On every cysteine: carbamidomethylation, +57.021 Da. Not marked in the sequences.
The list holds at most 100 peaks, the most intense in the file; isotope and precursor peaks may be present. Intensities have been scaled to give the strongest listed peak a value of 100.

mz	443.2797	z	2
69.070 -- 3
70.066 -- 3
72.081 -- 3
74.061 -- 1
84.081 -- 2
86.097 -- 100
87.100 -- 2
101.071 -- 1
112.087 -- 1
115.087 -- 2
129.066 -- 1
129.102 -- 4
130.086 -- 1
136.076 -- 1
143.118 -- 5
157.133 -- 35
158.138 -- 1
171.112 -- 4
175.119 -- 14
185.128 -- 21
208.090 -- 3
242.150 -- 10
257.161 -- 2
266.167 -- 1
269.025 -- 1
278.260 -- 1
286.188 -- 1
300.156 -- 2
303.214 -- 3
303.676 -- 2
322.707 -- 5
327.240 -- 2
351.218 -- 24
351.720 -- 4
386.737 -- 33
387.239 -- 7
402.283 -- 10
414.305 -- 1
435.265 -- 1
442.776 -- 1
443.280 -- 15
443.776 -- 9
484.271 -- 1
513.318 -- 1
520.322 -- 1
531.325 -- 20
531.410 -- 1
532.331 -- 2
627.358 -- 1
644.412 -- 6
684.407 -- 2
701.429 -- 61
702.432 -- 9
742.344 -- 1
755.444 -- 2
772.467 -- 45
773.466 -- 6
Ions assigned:
* 86.10 = imm L/I
* 701.43 = y6
* 772.47 = y7
* 157.13 = a2
* 386.74 = y7++
* 351.22 = y6++
* 185.13 = b2
* 531.33 = y4
* 443.28 = precursor++
* 175.12 = y1
* 242.15 = b3
* 402.28 = y3
* 702.43 = y6 isotope
* 387.24 = y7++ isotope
* 644.41 = y5
* 773.47 = y7 isotope
* 322.71 = y5++
* 143.12 = internal GL-CO
* 171.11 = internal GL
* 351.72 = y6++ isotope
* 303.21 = y2
* 72.08 = imm V
* 684.41 = y6-NH3
* 532.33 = y4 isotope
* 257.16 = y4-H2O++
* 84.08 = imm K-NH3
* 755.44 = y7-NH3
* 300.16 = internal GLE
* 87.10 = imm L/I isotope
* 129.07 = internal AG
* 158.14 = a2 isotope
* 112.09 = imm R-NH3
* 513.32 = y4-H2O
* 266.17 = y4++
* 286.19 = y2-NH3
* 101.07 = internal AG-CO
Top hit: IAGLEVKR (0.99)
Chemical formula: C39H72N12O11 | Precursor error: +0.6 ppm | Share of listed intensity explained: 92% | Cleavages seen: 7 of 7 | Residues whose order the peaks leave open: none

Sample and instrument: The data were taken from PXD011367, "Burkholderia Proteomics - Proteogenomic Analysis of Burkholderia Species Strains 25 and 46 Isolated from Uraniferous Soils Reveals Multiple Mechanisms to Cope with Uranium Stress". The specimen is from Burkholderia sp. H5.7(2011). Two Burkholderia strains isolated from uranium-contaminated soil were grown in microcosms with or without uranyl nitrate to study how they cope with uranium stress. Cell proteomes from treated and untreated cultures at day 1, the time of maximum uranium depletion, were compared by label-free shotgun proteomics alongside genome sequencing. Sample conditions: strain: SRS-46; genome: SAMN08567954; material: cells; treatment: uranyl nitrate; dose: 1000 µM uranium; time: 1 day; medium: 4 M medium with 0.04% yeast extract. Protease for the digest: trypsin. Tandem mass spectra were obtained on Q Exactive.